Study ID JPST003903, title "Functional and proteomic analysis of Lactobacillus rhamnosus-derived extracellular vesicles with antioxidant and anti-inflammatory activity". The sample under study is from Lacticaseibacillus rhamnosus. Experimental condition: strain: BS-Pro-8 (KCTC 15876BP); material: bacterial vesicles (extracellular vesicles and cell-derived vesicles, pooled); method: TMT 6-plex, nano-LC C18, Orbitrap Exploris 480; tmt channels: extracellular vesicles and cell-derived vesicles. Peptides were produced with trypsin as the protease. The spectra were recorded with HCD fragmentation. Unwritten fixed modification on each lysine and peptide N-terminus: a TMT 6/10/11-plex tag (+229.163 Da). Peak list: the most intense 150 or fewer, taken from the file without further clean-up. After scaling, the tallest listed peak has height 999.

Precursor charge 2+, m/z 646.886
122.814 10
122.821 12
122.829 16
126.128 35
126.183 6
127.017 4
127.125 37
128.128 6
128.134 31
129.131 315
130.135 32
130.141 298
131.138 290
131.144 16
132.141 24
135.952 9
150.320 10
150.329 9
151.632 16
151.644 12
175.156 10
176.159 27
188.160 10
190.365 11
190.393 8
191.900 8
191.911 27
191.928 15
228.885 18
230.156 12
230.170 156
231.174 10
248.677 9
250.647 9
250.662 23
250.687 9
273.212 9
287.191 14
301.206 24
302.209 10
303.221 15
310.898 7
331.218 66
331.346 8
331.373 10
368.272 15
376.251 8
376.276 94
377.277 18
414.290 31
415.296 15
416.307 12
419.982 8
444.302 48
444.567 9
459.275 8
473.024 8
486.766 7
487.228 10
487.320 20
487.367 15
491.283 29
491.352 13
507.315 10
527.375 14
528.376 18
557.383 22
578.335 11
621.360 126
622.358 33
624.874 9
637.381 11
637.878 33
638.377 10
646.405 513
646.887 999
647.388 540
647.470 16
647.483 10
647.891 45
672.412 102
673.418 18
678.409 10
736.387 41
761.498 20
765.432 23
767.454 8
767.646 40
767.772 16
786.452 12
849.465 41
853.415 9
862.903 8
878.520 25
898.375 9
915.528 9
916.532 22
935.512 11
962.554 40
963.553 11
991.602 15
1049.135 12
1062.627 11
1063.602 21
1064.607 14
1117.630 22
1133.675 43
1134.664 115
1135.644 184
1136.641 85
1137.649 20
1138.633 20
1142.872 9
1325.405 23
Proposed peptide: TILDGGMK (0.99)
Modifications: only the fixed ones
Formula: C51[13C]8H103N11[15N]2O16S
Monoisotopic mass: 1291.7576 Da
Matched intensity: 64%
Neutral mass: 1291.757 Da
Residues whose order the peaks leave open: none
Ion assignments: 646.887 precursor^2, 647.388 precursor^2 isotope, 129.131 reporter ion, 130.141 reporter ion, 131.138 reporter ion, 230.170 tag ion, 621.360 y4, 672.412 b4, 376.276 y1, 331.218 b1, 444.302 b2, 647.891 precursor^2 2nd isotope, 849.465 y6, 736.387 y5, 962.554 y7, 127.125 reporter ion, 126.128 reporter ion, 622.358 y4 isotope, 637.878 precursor-18^2, 130.135 reporter ion, 128.134 reporter ion, 132.141 reporter ion isotope, 557.383 b3, 673.418 b4 isotope, 377.277 y1 isotope, 131.144 reporter ion, 303.221 a1, 786.452 b6, 416.307 a2, 963.553 y7 isotope, 231.174 tag ion isotope, 507.315 y2, 638.377 precursor-18^2 isotope, 128.128 reporter ion